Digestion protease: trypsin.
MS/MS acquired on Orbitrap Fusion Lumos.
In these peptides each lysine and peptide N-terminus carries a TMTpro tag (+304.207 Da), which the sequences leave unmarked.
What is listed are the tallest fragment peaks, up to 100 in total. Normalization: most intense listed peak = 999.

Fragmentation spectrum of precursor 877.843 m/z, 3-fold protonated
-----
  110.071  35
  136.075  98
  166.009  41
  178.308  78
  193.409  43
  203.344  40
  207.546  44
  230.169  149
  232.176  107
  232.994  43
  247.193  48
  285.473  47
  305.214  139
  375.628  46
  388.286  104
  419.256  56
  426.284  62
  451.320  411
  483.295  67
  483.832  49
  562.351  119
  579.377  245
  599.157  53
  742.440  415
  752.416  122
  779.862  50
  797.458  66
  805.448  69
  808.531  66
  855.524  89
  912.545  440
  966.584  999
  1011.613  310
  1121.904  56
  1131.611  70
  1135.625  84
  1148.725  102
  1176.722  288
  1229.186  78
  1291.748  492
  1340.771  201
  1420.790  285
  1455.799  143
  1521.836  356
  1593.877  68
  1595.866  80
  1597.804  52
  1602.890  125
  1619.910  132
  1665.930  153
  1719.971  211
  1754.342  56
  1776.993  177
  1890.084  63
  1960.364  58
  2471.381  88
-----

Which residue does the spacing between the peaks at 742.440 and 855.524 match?
The interval measures 113.084 and matches leucine or isoleucine (L/I), residue mass 113.084.

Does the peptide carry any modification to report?
Yes, the peptide has deamidation on N6.

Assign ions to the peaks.
451.320: y1 +K
579.377: y2 +Q
742.440: y3 +Y
855.524: y4 +L
912.545: y5 +G
1011.613: y6 +V
1340.771: y9 +ETV
1455.799: y10 +N(+0.98)
1665.930: y12 +PL
419.256: b1 +N
426.284: b2²⁺ +K
966.584: b3 +D
1176.722: b5 +PL
1291.748: b6 +N(+0.98)
1420.790: b7 +E
1521.836: b8 +T
1719.971: b10 +VV
1776.993: b11 +G
1890.084: b12 +L
562.351: y2-NH3
752.416: b8-H2O²⁺
1602.890: b9-H2O
1148.725: a5
136.075: Imm-Y
305.214: tag ion

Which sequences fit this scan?
  NKDPLN(+0.98)ETVVGLYQK: very strong

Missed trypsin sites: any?
The sequence shows 1: after K2.